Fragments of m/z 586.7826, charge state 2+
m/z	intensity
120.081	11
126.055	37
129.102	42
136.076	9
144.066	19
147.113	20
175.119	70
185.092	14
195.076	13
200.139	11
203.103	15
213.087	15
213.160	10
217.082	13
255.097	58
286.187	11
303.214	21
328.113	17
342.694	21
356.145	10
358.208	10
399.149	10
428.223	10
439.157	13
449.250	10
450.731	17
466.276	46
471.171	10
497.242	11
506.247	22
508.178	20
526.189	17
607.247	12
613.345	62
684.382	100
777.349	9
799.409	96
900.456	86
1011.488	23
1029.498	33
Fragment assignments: y1 = 175.119, y2 = 303.214, y3 = 466.276, y4 = 613.345, y5 = 684.382, y5^2 = 342.694, y6 = 799.409, y7 = 900.456, y7^2 = 450.731, y8 = 1029.498, b1 = 144.066, y2-NH3 = 286.187, y3-NH3 = 449.250, y8-H2O = 1011.488, y8-H2O^2 = 506.247, b2-H2O = 255.097, b3-H2O = 356.145, b4-H2O = 471.171, internal TD = 217.082, Imm-F = 120.081, Imm-Y = 136.076
Proposed sequence: [+42.0106]-TETDAFYKR, 0.99
Theoretical neutral mass: 1171.5510 Da
Mass error: -0.3 ppm
Bond coverage: 8 of 8
Species: Homo sapiens
Residues whose order the peaks leave open: none

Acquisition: Source species: Homo sapiens. Experimental condition: clinical group: histologically normal; time: fetal; material: ovary; extract: basic reversed-phase peptide fractionation; method: basic reversed-phase fractionation, LTQ Orbitrap Elite; fraction: 18. Peptides were fragmented with HCD.